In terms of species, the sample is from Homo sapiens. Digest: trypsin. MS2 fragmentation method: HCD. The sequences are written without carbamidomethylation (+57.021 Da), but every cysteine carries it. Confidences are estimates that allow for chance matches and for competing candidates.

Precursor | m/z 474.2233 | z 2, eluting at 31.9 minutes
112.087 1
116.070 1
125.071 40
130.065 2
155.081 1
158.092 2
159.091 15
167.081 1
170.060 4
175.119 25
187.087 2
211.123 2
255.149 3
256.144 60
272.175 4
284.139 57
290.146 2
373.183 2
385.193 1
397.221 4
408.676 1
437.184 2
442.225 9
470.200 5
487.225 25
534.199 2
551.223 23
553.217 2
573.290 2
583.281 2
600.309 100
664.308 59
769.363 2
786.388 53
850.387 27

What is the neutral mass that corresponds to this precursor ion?
Computed: 946.432 Da. Method: (m/z − 1.00728) × 2.

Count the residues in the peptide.
7 amino acid residues.

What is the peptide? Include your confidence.
PWLNM(+15.99)DR, very high

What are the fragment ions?
112.087,immonium R-NH3
158.092,y1-NH3
159.091,immonium W
175.119,y1
256.144,a2
284.139,b2
290.146,y2
373.183,y3-CH4SO
397.221,b3
437.184,y3
442.225,prec-CH4SO^2
487.225,y4-CH4SO
534.199,y4-NH3
551.223,y4
600.309,y5-CH4SO
664.308,y5
786.388,y6-CH4SO
850.387,y6

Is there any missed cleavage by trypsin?
There are none.

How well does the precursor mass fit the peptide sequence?
The theoretical value, m/z 474.2238, yields a relative error of -1.1 ppm.

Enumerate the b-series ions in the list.
b2 and b3.

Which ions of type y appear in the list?
y1, y2, y3, y4, y5 and y6.